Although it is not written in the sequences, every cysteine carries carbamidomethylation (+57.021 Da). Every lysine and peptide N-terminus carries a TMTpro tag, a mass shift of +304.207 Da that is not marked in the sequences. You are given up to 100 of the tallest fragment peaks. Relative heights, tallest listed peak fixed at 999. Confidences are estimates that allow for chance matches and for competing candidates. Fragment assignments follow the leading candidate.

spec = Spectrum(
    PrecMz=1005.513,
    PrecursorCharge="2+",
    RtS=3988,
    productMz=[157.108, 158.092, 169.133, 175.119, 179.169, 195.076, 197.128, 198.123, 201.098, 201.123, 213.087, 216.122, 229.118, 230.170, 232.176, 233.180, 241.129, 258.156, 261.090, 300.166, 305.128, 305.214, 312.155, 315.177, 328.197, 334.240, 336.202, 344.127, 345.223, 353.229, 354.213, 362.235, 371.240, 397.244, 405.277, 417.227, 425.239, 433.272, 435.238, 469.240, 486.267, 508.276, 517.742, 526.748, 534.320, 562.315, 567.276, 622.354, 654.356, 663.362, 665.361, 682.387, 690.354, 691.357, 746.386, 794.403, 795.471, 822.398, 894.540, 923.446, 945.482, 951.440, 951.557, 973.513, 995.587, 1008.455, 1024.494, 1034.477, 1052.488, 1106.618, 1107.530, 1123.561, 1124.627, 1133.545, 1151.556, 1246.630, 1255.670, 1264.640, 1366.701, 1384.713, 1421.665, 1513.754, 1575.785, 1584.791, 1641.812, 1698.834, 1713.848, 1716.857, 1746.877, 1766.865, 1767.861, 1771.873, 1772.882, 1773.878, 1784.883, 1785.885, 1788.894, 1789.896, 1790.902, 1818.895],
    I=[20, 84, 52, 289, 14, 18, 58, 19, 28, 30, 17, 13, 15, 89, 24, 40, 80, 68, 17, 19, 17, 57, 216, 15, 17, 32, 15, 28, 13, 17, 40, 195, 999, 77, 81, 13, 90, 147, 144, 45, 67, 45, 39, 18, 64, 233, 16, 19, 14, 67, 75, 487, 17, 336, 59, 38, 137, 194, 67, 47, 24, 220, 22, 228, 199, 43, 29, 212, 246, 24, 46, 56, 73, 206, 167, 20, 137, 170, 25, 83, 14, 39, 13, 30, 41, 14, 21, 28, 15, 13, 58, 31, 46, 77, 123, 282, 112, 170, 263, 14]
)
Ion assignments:
mz,ion
175.119,y1 +R
435.238,y3 +IM[Oxidation]
746.386,y6 +PVD
362.235,b1 +G
433.272,b2 +A
562.315,b3 +E
691.357,b4 +E
822.398,b5 +M
951.440,b6 +E
1052.488,b7 +T
1151.556,b8 +V
1264.640,b9 +I
1575.785,b12 +PVD
157.108,y1-H2O
158.092,y1-NH3
258.156,y2-CH4SO
305.128,y2-NH3
371.240,y3-CH4SO
417.227,y3-H2O
486.267,y4-CH4SO
682.387,y6-CH4SO
795.471,y7-CH4SO
894.540,y8-CH4SO
995.587,y9-CH4SO
1124.627,y10-CH4SO
1255.670,y11-CH4SO
1384.713,y12-CH4SO
1513.754,y13-CH4SO
1584.791,y14-CH4SO
1034.477,b7-H2O
1133.545,b8-H2O
1246.630,b9-H2O
334.240,a1
405.277,a2
534.320,a3
663.362,a4
794.403,a5
923.446,a6
1024.494,a7
1123.561,a8
973.513,precursor-CH4SO 2+
312.155,int(PVD)
425.239,int(IPVD)
305.214,whole tag
Candidate sequences: {"GAEEMETVIPVDIM[Oxidation]R": "99%"}
PTMs: oxidation on M14
Molecular formula: C79[13C]7H145N19[15N]2O29S2
Calculated monoisotopic mass: 2009.0134 Da
Share of listed intensity explained: 71%
Bonds covered: 11 of 14
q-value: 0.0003

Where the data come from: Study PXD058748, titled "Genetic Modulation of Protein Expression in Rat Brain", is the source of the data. The sample was obtained from Rattus norvegicus. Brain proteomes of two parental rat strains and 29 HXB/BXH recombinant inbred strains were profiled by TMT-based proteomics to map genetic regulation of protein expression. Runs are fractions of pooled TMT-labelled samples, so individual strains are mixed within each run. Recorded for this sample: material: whole brain. The digestion used trypsin. The spectra come from Orbitrap Fusion, and fragmentation was by HCD.